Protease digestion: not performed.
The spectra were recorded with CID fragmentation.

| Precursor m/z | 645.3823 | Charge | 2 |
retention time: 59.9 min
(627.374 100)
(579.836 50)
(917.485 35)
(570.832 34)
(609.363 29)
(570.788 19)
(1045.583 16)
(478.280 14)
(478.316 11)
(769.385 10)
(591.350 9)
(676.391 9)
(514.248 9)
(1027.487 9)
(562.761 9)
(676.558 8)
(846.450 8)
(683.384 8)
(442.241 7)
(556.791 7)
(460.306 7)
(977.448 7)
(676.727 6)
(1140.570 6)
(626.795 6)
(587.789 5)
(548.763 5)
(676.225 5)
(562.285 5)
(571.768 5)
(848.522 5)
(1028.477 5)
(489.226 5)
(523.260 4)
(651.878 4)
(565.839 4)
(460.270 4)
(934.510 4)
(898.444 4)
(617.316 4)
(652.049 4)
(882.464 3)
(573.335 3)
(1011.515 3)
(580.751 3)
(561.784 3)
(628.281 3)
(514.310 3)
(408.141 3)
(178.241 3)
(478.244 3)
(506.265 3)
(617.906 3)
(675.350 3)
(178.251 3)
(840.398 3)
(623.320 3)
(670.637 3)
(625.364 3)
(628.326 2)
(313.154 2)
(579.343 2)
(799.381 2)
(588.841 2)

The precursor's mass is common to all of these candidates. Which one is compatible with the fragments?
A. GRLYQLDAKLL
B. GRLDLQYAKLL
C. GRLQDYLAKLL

The answer is B. b and y ions matched in the spectrum: 4 for A, 7 for B and 4 for C.

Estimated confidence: very high
Identified fragments: 442.241 [b4+]; 570.832 [b10-H2O++]; 579.836 [b10++]; 683.384 [b6+]; 846.450 [b7+]; 848.522 [y7+]; 917.485 [b8+]; 1045.583 [b9+]